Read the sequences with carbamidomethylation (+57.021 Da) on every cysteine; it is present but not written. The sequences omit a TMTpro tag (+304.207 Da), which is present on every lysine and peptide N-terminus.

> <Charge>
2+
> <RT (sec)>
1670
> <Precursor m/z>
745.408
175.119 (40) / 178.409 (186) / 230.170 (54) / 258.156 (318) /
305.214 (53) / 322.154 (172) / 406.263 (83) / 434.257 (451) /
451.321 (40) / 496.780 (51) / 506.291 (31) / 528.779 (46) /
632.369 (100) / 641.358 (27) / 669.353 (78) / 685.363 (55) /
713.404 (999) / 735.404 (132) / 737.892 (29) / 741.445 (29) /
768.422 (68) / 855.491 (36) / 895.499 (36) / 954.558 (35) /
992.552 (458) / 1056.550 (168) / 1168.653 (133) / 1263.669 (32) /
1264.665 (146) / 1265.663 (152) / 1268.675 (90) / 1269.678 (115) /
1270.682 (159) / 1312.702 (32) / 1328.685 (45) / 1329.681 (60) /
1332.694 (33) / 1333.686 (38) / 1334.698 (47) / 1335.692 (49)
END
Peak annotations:
mz,ion
175.12,y1
258.16,y2-CH4SO
305.21,whole tag
322.15,y2
406.26,a1
434.26,b1
496.78,y10-CH4SO++
528.78,y10++
685.36,y7-CH4SO
713.40,p-CH4SO++
741.45,b4
855.49,b6
895.50,y9-CH4SO
954.56,b7
992.55,y10-CH4SO
1056.55,y10
1168.65,b9
Candidate sequences:
1) EPPLGGVVDM(+15.99)R (90%)
PTMs: oxidation on M10 | Share of listed intensity explained: 64% | Bonds covered: 6 of 10 | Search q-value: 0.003 | Protein: SHC-transforming protein 1 (SHC1, P29353) | Residues: 357-367 | Residues the ladder does not order: P2-L4, V8-D9

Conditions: The biological source of the sample is Homo sapiens. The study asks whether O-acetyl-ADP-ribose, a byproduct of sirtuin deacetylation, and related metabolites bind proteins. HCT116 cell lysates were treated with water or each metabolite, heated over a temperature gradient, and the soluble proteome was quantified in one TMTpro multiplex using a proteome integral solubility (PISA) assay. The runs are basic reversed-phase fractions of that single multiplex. The sample: strain: HCT116; material: cell lysate; extract: soluble fraction after 48-58 °C heat gradient; multiplexed treatments: water control, O-acetyl-ADP-ribose, ADP-ribose, nicotinamide, NAD, AMP (1 mM each). Digestion was done with trypsin. Data were collected with HCD fragmentation on Orbitrap Fusion Lumos.